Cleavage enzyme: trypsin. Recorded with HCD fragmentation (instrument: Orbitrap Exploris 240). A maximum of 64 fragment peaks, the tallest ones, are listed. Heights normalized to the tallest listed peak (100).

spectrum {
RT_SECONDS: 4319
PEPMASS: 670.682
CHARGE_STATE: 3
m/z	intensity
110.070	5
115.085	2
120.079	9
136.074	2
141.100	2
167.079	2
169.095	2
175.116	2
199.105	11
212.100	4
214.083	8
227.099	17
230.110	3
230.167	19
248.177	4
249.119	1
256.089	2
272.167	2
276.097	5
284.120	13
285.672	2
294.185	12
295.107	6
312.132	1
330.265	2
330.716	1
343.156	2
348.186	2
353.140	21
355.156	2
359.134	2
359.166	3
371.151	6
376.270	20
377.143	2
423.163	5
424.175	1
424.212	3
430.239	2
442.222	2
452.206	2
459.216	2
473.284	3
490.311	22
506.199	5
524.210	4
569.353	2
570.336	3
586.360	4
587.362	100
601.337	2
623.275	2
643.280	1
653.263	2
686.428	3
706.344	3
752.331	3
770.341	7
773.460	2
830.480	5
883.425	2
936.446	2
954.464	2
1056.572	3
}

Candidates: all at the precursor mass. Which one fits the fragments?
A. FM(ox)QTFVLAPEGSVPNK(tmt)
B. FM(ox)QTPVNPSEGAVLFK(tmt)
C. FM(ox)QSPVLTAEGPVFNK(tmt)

Option A.

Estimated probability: 99%
Fragment assignments: 120.079 imm(F); 141.100 int. AP-CO; 169.095 int. AP; 199.105 int. PE-CO; 212.100 int. PN; 227.099 int. PE; 230.110 int. QT; 230.167 whole tag; 249.119 int. TF; 276.097 int. M(ox)Q; 284.120 int. PEG; 285.672 y_3-NH3++; 294.185 y_3++; 295.107 b_2; 348.186 int. TFV; 355.156 int. APEG; 359.134 int. M(ox)QT-H2O; 359.166 b_3-CH4SO; 371.151 int. PEGS; 376.270 y_1; 377.143 int. M(ox)QT; 423.163 b_3; 473.284 y_2-NH3; 490.311 y_2; 506.199 b_4-H2O; 524.210 b_4; 569.353 y_3-H2O; 570.336 y_3-NH3; 587.362 y_3; 653.263 b_5-H2O; 686.428 y_4; 706.344 b_6-CH4SO; 752.331 b_6-H2O; 770.341 b_6; 773.460 y_5; 830.480 y_6; 883.425 b_7; 936.446 b_8-H2O; 954.464 b_8; 1056.572 y_8